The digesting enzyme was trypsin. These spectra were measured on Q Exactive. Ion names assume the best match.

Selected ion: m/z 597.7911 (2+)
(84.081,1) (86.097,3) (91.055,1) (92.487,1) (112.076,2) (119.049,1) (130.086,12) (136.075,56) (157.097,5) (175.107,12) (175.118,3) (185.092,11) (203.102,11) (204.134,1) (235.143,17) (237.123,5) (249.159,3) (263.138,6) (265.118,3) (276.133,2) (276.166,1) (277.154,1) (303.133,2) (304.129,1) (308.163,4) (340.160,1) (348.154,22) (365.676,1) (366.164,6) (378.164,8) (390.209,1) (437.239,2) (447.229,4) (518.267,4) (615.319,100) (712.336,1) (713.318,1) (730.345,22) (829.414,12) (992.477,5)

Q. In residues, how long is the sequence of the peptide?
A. A total of 11 residues.

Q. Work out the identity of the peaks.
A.
y6: 615.32
imm. Y: 136.08
y7: 730.35
b3-H2O: 348.15
int(YV-CO): 235.14
a2: 175.11
y8: 829.41
b2: 203.10
b2-H2O: 185.09
int(YVD): 378.16
b3: 366.16
int(YV): 263.14
int(TY-CO): 237.12
y9: 992.48
y4: 447.23
y6^2+: 308.16
y5: 518.27
y1: 175.12
int(TY): 265.12
y7-NH3: 713.32
int(PAGN): 340.16
y7^2+: 365.68
y2: 276.17
y3: 390.21
y7-H2O: 712.34

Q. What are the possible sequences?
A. {"TTYVDPAGNTR": "99%"}

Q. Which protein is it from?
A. ADP-sugar pyrophosphatase (NUDT5, A0A671XDM8), residues 32 to 42.

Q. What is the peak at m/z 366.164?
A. At m/z 366.164: b3, corresponding to the first 3 residues (TTY), charge 1+.